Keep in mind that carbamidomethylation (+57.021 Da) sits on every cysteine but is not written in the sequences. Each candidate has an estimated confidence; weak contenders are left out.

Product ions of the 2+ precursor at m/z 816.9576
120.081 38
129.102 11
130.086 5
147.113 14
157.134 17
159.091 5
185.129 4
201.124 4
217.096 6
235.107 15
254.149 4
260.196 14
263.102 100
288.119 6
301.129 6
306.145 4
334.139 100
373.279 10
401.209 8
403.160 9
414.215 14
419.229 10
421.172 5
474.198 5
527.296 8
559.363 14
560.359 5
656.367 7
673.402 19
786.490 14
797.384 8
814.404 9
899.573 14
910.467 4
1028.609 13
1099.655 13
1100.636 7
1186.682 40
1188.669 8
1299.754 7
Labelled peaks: [(263.102, "b2"), (334.139, "b3"), (1186.682, "y10"), (120.081, "imm F"), (673.402, "y5"), (157.134, "AI-CO internal"), (235.107, "a2"), (414.215, "LNW internal"), (559.363, "y4"), (786.490, "y6"), (260.196, "y2"), (899.573, "y7"), (147.113, "y1"), (1099.655, "y9"), (1028.609, "y8"), (129.102, "y1-H2O"), (373.279, "y3"), (527.296, "LLNW internal"), (656.367, "y5-NH3"), (1299.754, "y11"), (301.129, "NW internal"), (288.119, "SAE internal"), (130.086, "y1-NH3"), (159.091, "imm W"), (185.129, "AI internal"), (306.145, "a3"), (201.124, "IS internal")]
Proposed peptide: FDAISAELLNWILK (0.99)
Modifications: none; Monoisotopic mass: 1631.8923 Da; Explained intensity: 85%; Species: Homo sapiens; Precursor neutral mass: 1631.901 Da

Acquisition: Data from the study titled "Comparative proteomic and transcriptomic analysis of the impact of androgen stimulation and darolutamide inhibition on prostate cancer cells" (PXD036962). The sample originates from Homo sapiens. Conditions of this sample: strain: VCaP; material: prostate cancer cell line. Enzymatic digestion was performed using trypsin. Instrument and fragmentation method: Q Exactive Plus, HCD.